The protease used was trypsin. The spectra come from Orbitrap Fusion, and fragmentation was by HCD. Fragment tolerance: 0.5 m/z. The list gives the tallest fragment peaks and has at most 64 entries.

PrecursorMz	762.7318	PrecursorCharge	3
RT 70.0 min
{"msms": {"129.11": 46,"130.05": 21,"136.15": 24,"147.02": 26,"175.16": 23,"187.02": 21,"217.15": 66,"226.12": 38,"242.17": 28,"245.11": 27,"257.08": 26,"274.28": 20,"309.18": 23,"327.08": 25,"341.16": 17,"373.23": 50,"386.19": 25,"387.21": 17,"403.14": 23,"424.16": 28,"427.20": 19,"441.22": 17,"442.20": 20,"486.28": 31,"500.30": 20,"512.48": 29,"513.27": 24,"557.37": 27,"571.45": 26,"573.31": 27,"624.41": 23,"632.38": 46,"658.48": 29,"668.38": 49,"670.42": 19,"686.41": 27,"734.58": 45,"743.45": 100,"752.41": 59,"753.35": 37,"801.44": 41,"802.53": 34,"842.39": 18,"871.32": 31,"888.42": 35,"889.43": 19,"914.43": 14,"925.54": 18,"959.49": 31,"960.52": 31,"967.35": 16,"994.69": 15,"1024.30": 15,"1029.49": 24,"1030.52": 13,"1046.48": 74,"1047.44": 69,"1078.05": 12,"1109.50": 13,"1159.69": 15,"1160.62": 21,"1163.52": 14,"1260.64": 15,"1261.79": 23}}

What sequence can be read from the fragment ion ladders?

The precursor ion at m/z 762.7318 carries charge 3+, so its neutral mass is 2285.174 Da.

y ions read from the C-terminal end; the starting point is water plus a proton (19.018):
y1 147.02: +128.00 = K/Q
y3 403.14: +256.12 = perhaps K/Q + K/Q
y5 632.38: +229.24 = a gap that could be D + N, or K/Q + T
y7 888.42: +256.04 = perhaps K/Q + K/Q
y8 959.49: +71.07 = A
y9 1046.48: +86.99 = S
y10 1159.69: +113.21 = L/I
y11 1260.64: +100.95 = T
Whole peptide (MH+) minus the last y ion: 1025.54 = a gap (residues unknown)

b-ion ladder, read starting at the N-terminus, from a single proton (1.007):
b2 245.11: +244.10 = a gap that could be D + E, or F + P, or L/I + M, or M(+15.99) + P
b3 373.23: +128.12 = K/Q
b4 486.28: +113.05 = L/I
b5 573.31: +87.03 = S
b6 686.41: +113.10 = L/I
b7 801.44: +115.03 = D

Across the two ladders, b 801.44 to the complement of y 1260.64: 225.11 = a gap that could be K/Q + P

Reading, N- to C-terminus: <244.10>(K/Q)LSLD<225.11>TLSA<256.04><229.24><256.12>(K/Q) (unresolved stretches are given as masses). Read L as L or I.

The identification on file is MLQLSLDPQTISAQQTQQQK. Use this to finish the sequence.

- ML: calculated 244.125, observed 244.10
- PQ: calculated 225.111, observed 225.11
- QQ: calculated 256.117, observed 256.04
- TQ: calculated 229.106, observed 229.24
- QQ: calculated 256.117, observed 256.12
Its calculated mass is 2285.169 Da, and the precursor gives 2285.174.

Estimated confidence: 99%
Explained peaks:
m/z 147.02: y1 +K
m/z 403.14: y3 +QQ
m/z 632.38: y5 +TQ
m/z 888.42: y7 +QQ
m/z 959.49: y8 +A
m/z 1046.48: y9 +S
m/z 1159.69: y10 +I
m/z 1260.64: y11 +T
m/z 743.45: y13++ +PQ
m/z 1078.05: y19++
m/z 245.11: b2 +ML
m/z 373.23: b3 +Q
m/z 486.28: b4 +L
m/z 573.31: b5 +S
m/z 686.41: b6 +L
m/z 801.44: b7 +D
m/z 129.11: y1-H2O
m/z 386.19: y3-NH3
m/z 1029.49: y9-NH3
m/z 571.45: y10-H2O++
m/z 668.38: b6-H2O
m/z 217.15: a2
m/z 889.43: y7 13C
m/z 1030.52: y9-NH3 13C